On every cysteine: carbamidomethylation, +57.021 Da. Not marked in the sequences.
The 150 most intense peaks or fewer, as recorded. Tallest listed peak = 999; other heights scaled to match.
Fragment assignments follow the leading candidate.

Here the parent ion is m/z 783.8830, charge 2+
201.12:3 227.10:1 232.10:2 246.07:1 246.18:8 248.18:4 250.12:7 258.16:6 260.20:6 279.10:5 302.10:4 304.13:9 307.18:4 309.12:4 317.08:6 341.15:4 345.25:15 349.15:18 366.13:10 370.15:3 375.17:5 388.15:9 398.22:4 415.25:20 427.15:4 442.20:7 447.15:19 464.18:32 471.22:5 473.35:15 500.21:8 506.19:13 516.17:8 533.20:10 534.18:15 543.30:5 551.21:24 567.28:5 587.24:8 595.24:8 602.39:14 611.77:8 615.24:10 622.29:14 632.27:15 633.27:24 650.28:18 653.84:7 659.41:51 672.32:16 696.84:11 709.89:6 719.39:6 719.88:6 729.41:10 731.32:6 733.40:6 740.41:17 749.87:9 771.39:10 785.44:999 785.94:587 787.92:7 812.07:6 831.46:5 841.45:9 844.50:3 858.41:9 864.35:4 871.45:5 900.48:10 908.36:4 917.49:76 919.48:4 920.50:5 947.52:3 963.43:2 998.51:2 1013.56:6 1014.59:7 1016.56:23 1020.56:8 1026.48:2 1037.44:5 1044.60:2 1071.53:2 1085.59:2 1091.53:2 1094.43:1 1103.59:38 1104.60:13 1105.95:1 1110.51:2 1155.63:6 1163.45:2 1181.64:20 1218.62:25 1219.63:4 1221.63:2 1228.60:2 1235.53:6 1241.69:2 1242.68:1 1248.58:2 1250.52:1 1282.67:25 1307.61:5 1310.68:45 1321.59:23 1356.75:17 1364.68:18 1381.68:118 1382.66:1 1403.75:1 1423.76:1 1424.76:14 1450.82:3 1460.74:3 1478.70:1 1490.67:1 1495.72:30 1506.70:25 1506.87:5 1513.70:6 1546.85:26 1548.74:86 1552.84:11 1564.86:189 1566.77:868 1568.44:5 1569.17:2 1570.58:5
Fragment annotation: 246.18 is y2 +VK, 345.25 is y3 +V, 473.35 is y4 +K, 602.39 is y5 +E, 659.41 is y6 +G, 917.49 is y8 +EE, 1016.56 is y9 +V, 1103.59 is y10 +S, 1218.62 is y11 +D, 1381.68 is y12 +Y, 1495.72 is y13 +N, 349.15 is b3 +ANY, 464.18 is b4 +D, 551.21 is b5 +S, 650.28 is b6 +V, 908.36 is b8 +EE, 1094.43 is b10 +GE, 611.77 is b11^2 +K, 1321.59 is b12 +V, 1085.59 is y10-18, 543.30 is y10-18^2, 1478.70 is y13-17, 447.15 is b4-17, 533.20 is b5-18, 534.18 is b5-17, 632.27 is b6-18, 622.29 is a6, 1566.77 is precursor, 366.13 is int. YDS, 1104.60 is y10 13C
Best hit: ANYDSVEEGEKVVK [99%]
Molecular formula: C67H107N17O26
Calculated mass: 1565.7573 Da
Intensity explained: 37%
Bonds covered: 11 of 13
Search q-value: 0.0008
Protein match: Peroxisomal multifunctional enzyme type 2 (HSD17B4, P51659)
Organism: Homo sapiens
Peptide ends: one end was not made by the enzyme

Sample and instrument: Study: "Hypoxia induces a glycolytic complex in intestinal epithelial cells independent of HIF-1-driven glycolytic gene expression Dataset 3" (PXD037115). The sample was taken from Homo sapiens. The study asks how hypoxia promotes glycolysis beyond HIF-1-driven transcription of glycolytic enzymes. Rate-limiting glycolytic enzymes were immunoprecipitated from Caco-2 intestinal epithelial cells kept in normoxia or hypoxia (1% O2), and their interactomes were analysed by mass spectrometry. Sample conditions: strain: Caco-2; material: cells. Enzyme: trypsin. Instrument used: Q Exactive. The peak lists were processed by MaxQuant, which moves fragments of known charge to their 1+ m/z.